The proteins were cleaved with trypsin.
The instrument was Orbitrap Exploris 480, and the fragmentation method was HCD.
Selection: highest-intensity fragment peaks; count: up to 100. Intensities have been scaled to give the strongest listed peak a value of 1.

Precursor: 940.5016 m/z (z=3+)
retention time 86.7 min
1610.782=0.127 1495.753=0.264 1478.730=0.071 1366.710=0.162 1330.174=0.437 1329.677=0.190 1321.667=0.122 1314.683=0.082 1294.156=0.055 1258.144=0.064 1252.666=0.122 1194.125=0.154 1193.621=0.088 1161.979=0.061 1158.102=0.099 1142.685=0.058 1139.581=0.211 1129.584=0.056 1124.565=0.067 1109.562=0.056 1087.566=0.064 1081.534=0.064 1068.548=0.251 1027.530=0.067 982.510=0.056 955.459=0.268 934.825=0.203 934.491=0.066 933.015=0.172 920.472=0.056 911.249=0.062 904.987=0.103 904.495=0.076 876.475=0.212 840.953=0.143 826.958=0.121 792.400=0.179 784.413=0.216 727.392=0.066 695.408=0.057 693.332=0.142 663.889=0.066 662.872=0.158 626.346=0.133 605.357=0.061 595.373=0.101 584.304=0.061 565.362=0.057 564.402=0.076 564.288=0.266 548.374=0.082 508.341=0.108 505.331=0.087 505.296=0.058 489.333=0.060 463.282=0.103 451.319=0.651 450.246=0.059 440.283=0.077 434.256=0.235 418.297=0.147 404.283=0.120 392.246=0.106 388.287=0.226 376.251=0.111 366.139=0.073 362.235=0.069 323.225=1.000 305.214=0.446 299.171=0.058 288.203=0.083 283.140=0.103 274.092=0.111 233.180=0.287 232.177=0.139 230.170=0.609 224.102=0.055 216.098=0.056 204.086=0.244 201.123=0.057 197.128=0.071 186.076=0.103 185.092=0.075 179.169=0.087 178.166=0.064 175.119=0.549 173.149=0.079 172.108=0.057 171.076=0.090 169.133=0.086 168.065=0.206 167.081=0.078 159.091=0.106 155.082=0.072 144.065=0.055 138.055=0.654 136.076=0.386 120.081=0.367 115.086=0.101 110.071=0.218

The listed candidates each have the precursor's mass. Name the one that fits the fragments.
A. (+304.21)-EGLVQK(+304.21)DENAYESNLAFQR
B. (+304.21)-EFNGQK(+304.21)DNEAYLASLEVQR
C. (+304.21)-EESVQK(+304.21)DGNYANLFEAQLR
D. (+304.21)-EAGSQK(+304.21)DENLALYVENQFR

Choose D, (+304.21)-EAGSQK(+304.21)DENLALYVENQFR. For the b and y ions, the match counts are 5 for A, 3 for B, 4 for C and 24 for D.

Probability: 99%
Ions assigned: 120.081 -> F immonium, 136.076 -> Y immonium, 175.119 -> y1+, 216.098 -> internal AGS, 299.171 -> internal NLA, 305.214 -> intact tag, 434.256 -> b1+, 450.246 -> y3+, 505.296 -> b2+, 564.288 -> y4+, 605.357 -> b6++, 662.872 -> b7++, 693.332 -> y5+, 727.392 -> b8++, 784.413 -> b9++, 792.400 -> y6+, 840.953 -> b10++, 876.475 -> b11++, 933.015 -> b12++, 934.491 -> precursor-H2O+++, 934.825 -> precursor-NH3+++, 955.459 -> y7+, 1068.548 -> y8+, 1129.584 -> y16++, 1139.581 -> y9+, 1158.102 -> y17++, 1193.621 -> y18++, 1194.125 -> y18++ M+1, 1252.666 -> y10+, 1314.683 -> b18-NH3++, 1366.710 -> y11+, 1478.730 -> y12-NH3+, 1495.753 -> y12+, 1610.782 -> y13+